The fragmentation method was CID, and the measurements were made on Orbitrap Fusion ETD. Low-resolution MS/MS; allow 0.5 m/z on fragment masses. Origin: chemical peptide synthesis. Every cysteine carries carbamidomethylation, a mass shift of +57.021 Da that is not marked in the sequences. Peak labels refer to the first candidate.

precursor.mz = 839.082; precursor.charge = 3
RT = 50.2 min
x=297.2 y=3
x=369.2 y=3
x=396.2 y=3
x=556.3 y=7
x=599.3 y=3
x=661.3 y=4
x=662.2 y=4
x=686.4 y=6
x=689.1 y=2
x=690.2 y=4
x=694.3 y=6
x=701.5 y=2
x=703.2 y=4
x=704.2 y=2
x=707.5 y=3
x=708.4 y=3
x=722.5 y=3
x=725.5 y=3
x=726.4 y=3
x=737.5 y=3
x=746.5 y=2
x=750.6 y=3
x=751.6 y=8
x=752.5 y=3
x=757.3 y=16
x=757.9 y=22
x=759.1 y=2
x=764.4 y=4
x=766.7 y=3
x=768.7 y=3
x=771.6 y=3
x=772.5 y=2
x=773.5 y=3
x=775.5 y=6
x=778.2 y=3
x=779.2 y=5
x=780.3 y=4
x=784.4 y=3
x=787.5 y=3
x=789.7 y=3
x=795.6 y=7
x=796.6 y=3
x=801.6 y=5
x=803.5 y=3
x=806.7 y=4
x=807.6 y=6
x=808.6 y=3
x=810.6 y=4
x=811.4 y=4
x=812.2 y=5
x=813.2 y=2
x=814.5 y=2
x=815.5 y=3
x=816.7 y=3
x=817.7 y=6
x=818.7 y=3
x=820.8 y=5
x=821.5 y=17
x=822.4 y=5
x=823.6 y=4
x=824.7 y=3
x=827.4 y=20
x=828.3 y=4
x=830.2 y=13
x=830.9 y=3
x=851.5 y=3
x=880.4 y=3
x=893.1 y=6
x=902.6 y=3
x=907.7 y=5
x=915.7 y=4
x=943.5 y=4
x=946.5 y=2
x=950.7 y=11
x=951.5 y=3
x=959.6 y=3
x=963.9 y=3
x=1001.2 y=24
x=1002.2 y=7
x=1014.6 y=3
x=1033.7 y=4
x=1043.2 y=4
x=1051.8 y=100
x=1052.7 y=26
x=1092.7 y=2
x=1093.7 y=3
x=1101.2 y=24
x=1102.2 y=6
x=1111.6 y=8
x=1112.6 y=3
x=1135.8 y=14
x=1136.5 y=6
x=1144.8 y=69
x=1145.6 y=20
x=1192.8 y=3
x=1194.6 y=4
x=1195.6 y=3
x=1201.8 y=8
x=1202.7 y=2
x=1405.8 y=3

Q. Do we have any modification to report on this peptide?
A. Yes, as follows: oxidation on M22.

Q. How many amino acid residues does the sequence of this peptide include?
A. It contains 22 residues.

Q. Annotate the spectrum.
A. y7 946.5; y16++ 950.7; y17++ +T 1001.2; y18++ +T 1051.8; y19++ +V 1101.2; y20++ +S 1144.8; y20-H2O++ 1135.8; b11-NH3 1111.6; b11-NH3 13C 1112.6

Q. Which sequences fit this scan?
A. INSVTTDNIGLLSQLDHPHFFM[Oxidation], 0.99